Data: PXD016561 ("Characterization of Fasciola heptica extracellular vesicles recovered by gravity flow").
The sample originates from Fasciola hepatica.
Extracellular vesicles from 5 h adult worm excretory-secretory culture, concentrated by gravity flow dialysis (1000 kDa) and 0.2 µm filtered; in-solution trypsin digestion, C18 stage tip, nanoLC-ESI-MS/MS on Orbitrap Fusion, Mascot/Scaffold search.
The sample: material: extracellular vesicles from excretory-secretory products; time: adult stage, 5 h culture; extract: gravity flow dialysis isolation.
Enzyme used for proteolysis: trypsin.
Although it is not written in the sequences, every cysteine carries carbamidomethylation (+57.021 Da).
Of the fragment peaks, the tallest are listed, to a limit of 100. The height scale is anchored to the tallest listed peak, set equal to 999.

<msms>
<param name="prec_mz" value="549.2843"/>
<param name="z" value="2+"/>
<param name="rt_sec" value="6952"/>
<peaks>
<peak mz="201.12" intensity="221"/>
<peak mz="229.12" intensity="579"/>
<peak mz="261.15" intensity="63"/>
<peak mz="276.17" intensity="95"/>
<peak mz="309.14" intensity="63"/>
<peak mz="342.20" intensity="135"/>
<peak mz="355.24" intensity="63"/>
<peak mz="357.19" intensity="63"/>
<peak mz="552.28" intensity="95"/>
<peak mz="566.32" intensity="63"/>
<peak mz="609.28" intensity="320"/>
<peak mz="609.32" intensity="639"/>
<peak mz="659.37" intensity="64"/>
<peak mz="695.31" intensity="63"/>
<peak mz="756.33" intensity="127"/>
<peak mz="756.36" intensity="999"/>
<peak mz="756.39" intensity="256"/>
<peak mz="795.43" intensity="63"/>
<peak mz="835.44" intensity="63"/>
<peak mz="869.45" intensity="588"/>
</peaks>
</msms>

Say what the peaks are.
{"y4": 552.28, "y6": 756.36, "y7": 869.45, "b2": 229.12, "b3": 342.20, "a2": 201.12}

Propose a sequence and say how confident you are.
DLLFGFETR
Confidence: high

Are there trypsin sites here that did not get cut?
The peptide contains none.